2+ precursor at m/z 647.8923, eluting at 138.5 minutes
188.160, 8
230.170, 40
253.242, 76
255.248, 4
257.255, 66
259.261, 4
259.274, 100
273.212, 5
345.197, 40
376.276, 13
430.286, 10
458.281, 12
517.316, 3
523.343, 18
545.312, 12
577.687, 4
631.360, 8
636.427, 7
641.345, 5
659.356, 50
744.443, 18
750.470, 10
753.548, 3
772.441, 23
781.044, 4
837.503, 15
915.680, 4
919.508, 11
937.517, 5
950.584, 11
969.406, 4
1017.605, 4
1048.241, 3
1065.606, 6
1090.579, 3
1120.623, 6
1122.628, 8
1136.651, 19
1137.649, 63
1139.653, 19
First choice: [TMT6plex]-DISNIFK[TMT6plex]
Probability correct: 99%
Mods: a TMT 6/10/11-plex tag on the N-terminus and a TMT 6/10/11-plex tag on K7
Elemental formula: C54[13C]8H101N11[15N]2O16
Error: +0.2 ppm
Protein match: aldehyde dehydrogenase (NAD(+)) (MGAL_10B008825, A0A8B6G8I1)
Residues: 265-271
Species: Mytilus galloprovincialis
Observed mass: 1293.770 Da
Order taken from the database: none
Fragment assignments: cleaved tag at 230.17 | b1 at 345.20 | y1 at 376.28 | a2 at 430.29 | b2 at 458.28 | a3 at 517.32 | y2 at 523.34 | b3 at 545.31 | a4 at 631.36 | y3 at 636.43 | b4-H2O at 641.35 | b4 at 659.36 | a5 at 744.44 | y4 at 750.47 | b5 at 772.44 | y5 at 837.50 | b6 at 919.51 | y6 at 950.58

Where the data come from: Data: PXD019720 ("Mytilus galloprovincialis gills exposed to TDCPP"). Sample organism: Mytilus galloprovincialis. The proteins had been digested by trypsin. The data come from LTQ Orbitrap Elite.